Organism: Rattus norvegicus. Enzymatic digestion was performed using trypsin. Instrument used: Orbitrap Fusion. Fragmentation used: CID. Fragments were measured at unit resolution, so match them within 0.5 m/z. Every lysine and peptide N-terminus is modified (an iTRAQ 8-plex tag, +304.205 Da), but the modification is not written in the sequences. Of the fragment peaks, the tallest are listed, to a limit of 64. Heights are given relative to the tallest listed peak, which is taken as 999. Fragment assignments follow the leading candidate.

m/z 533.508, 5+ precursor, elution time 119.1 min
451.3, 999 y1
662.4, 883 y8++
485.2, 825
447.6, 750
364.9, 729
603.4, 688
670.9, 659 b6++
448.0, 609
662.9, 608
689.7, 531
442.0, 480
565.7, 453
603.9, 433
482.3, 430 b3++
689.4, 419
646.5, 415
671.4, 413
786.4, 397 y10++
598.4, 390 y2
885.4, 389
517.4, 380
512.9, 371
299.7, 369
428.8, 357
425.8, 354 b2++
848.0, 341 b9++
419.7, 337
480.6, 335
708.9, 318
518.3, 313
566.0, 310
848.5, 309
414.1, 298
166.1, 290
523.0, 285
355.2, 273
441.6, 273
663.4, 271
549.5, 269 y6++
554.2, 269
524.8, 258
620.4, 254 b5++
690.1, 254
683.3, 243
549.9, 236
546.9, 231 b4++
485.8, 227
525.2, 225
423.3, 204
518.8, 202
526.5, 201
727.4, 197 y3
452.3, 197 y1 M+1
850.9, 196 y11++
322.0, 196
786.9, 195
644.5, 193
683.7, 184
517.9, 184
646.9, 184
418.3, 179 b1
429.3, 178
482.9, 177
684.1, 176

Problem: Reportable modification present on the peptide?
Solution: Modifications to report: none.

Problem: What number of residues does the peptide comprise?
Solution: 14 residues in total.

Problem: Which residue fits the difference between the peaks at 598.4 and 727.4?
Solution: The gap is 129.0, which matches glutamate (E), residue mass 129.0.

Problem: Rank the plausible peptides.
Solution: IKIEFTPEQIEEFK
Est. probability: 99%

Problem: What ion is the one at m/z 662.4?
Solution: m/z 662.4 is assigned as y8++, that is, the last 8 residues (PEQIEEFK), charge 2+.